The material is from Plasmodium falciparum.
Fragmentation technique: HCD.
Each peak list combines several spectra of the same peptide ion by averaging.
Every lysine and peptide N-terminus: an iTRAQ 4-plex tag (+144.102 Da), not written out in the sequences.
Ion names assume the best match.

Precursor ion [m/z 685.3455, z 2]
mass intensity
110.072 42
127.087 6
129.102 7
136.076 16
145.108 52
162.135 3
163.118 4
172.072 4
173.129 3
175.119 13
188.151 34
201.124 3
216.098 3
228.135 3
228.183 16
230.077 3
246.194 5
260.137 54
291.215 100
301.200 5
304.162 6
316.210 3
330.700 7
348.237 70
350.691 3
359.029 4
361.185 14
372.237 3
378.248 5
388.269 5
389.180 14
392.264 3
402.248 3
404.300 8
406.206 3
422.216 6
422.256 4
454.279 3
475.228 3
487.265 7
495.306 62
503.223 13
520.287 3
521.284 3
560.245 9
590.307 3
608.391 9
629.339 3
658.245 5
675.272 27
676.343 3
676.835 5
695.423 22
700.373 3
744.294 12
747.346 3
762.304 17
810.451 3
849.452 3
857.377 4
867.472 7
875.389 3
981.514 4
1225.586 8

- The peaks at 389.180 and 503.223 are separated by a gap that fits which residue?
  The gap is 114.043, which matches asparagine (N), residue mass 114.043.

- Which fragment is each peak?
  y1 +K	291.22
y2 +G	348.24
y3 +F	495.31
y4 +I	608.39
y5 +S	695.42
y6 +D	810.45
y7 +G	867.47
y8 +N	981.51
b1 +D	260.14
b2 +E	389.18
b3 +N	503.22
b4 +G	560.25
b5 +D	675.27
b6 +S	762.30
b7 +I	875.39
b5-NH3	658.25
b6-H2O	744.29
b7-H2O	857.38
a2	361.19
a3	475.23
prec-H2O 2+	676.34
prec-NH3 2+	676.84
internal-NG	172.07
internal-SI-CO	173.13
internal-SI	201.12
tag ion	145.11

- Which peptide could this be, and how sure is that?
  1) DENGDSIFGK - almost certain